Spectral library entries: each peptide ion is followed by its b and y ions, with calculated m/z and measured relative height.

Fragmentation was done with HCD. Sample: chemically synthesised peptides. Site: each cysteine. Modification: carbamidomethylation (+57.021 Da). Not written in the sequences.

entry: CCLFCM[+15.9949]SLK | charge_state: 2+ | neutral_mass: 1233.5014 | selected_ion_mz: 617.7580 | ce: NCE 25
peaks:
147.113 21% "y(1)"
260.197 8% "y(2)"
321.069 74% "b(2)"
347.229 10% "y(3)"
401.185 3% "y(6)^2"
434.153 46% "b(3)"
457.727 4% "y(7)^2"
494.264 12% "y(4)"
537.743 11% "y(8)^2"
581.221 10% "b(4)"
654.295 52% "y(5)"
741.252 2% "b(5)"
801.363 100% "y(6)"
914.447 89% "y(7)"
975.319 1% "b(7)"
1074.478 13% "y(8)"

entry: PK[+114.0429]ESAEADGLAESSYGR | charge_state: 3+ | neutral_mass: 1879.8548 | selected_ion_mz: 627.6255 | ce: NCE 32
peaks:
175.119 5% "y(1)"
232.140 6% "y(2)"
314.158 2% "b(5)^2"
340.198 4% "b(2)"
378.680 6% "b(6)^2"
395.204 8% "y(3)"
414.198 5% "b(7)^2"
469.241 6% "b(3)"
471.712 8% "b(8)^2"
482.236 17% "y(4)"
500.223 12% "b(9)^2"
556.273 4% "b(4)"
556.765 2% "b(10)^2"
569.268 60% "y(5)"
592.283 1% "b(11)^2"
627.310 20% "b(5)"
698.310 68% "y(6)"
700.320 1% "b(13)^2"
756.352 30% "b(6)"
769.348 100% "y(7)"
827.389 10% "b(7)"
882.432 7% "y(8)"
939.453 11% "y(9)"
942.416 6% "b(8)"
999.438 55% "b(9)"
1054.480 5% "y(10)"
1112.522 6% "b(10)"
1125.517 1% "y(11)"

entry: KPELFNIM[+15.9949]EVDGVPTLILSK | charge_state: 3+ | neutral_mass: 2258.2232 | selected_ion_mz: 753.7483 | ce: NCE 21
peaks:
147.113 1% "y(1)"
226.155 2% "b(2)"
234.145 4% "y(2)"
347.229 8% "y(3)"
386.252 29% "y(7)^2"
421.742 1% "b(7)^2"
435.787 3% "y(8)^2"
460.313 3% "y(4)"
468.282 4% "b(4)"
495.260 8% "b(8)^2"
559.781 24% "b(9)^2"
571.345 1% "y(11)^2"
609.315 22% "b(10)^2"
615.350 4% "b(5)"
666.829 20% "b(11)^2"
674.445 1% "y(6)"
695.340 22% "b(12)^2"
709.384 5% "y(13)^2"
729.393 4% "b(6)"
744.874 34% "b(13)^2"
765.926 1% "y(14)^2"
771.497 100% "y(7)"
842.477 12% "b(7)"
870.566 4% "y(8)"
900.466 2% "b(16)^2"
927.587 21% "y(9)"
957.008 3% "b(17)^2"
989.512 6% "b(8)"
1013.550 2% "b(18)^2"
1017.545 1% "y(18)^2"
1042.614 44% "y(10)"
1118.555 9% "b(9)"
1141.683 6% "y(11)"
1217.623 2% "b(10)"
1270.725 5% "y(12)"
1332.650 1% "b(11)"
1389.672 4% "b(12)"
1488.740 6% "b(13)"

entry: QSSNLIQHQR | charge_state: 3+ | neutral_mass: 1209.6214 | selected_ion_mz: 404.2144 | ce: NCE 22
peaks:
175.119 9% "y(1)"
220.622 9% "y(3)^2"
284.651 18% "y(4)^2"
303.178 18% "y(2)"
341.193 100% "y(5)^2"
397.735 77% "y(6)^2"
440.236 55% "y(3)"
454.757 36% "y(7)^2"
498.273 77% "y(8)^2"
530.257 9% "b(5)"
541.789 36% "y(9)^2"
568.295 82% "y(4)"
681.379 18% "y(5)"